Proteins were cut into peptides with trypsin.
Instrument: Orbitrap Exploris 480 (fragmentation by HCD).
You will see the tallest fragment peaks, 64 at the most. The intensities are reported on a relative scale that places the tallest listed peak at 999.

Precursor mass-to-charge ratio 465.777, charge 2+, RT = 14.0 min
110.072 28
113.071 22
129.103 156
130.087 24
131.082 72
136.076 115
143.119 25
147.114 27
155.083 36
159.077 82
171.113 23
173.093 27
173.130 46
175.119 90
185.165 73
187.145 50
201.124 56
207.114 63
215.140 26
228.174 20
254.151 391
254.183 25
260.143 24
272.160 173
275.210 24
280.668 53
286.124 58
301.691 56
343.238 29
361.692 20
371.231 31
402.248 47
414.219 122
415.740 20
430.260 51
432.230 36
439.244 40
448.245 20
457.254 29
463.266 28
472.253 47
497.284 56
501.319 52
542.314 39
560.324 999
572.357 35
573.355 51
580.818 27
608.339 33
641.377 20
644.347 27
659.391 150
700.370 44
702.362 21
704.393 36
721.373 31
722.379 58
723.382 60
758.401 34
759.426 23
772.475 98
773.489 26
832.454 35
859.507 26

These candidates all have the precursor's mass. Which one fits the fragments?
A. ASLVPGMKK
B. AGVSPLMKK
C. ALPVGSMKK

A

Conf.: near certain
Peak identities:
147.114 y1 +K
275.210 y2 +K
463.266 y4 +GM
560.324 y5 +P
280.668 y5++
659.391 y6 +V
772.475 y7 +L
859.507 y8 +S
430.260 y8++
159.077 b2 +AS
272.160 b3 +L
371.231 b4 +V
129.103 y1-H2O
130.087 y1-NH3
254.151 b3-H2O
131.082 a2
343.238 a4
457.254 p-NH3++
155.083 int(PG)
173.130 int(SL-CO)
201.124 int(SL)
260.143 int(MK)
286.124 int(PGM)
414.219 int(PGMK)